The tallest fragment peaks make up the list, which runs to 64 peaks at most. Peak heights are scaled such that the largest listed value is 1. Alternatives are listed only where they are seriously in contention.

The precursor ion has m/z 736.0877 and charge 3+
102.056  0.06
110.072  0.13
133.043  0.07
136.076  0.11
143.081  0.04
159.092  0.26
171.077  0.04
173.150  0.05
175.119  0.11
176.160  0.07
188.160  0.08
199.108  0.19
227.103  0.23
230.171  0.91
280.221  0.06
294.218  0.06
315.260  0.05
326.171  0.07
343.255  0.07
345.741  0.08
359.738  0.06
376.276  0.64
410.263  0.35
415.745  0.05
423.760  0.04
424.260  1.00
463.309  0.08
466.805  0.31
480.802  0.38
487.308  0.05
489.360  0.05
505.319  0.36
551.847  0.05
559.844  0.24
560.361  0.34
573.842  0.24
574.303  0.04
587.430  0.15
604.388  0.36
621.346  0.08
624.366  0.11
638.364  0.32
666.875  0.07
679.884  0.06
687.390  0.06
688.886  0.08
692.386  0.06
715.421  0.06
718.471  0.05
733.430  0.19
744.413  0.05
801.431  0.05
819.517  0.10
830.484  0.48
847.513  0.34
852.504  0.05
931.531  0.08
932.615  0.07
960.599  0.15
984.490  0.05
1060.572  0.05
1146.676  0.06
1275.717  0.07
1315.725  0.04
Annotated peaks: {"376.276": "y1 +K(+229.16)", "505.319": "y2 +E", "604.388": "y3 +V", "733.430": "y4 +E", "830.484": "y5 +P", "415.745": "y5++", "931.531": "y6 +T", "1060.572": "y7 +E", "587.430": "b1 +(+229.16)-K(+229.16)", "294.218": "b1++", "718.471": "b2 +M", "359.738": "b2++", "847.513": "b3 +E", "424.260": "b3++", "960.599": "b4 +I", "480.802": "b4++", "1146.676": "b5 +W", "573.842": "b5++", "1275.717": "b6 +E", "638.364": "b6++", "688.886": "b7++ +T", "487.308": "y2-H2O", "715.421": "y4-H2O", "679.884": "b7-H2O++", "819.517": "a3", "199.108": "TP internal", "227.103": "PE internal", "326.171": "PEV internal", "102.056": "imm(E)", "159.092": "imm(W)", "230.171": "tag ion"}
What it could be:
1. (+229.16)-K(+229.16)MEIWETPEVEK(+229.16) [99%]
Monoisotopic mass: 2205.2324 Da | Precursor error: +4.0 ppm | Matched intensity: 69% | Backbone bonds with an ion: 11 of 11 | Protein match: EH domain-binding protein 1-like protein 1 (Ehbp1l1, Q99MS7) | Residues: 954-965 | Species: Mus musculus | Neutral mass: 2205.241 Da | Order not fixed by the main ion series: none
Looks chimeric with: (+229.16)-LYDAYELK(+229.16) (2+), giving y2 489.360, b3 621.346, b4 692.386, y5 852.504, b6 984.490

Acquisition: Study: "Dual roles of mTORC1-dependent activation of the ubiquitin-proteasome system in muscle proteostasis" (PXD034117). Material from Mus musculus was analysed. Experimental condition: material: skeletal muscle. Proteolytic enzyme: trypsin. The instrument used was Q Exactive HF.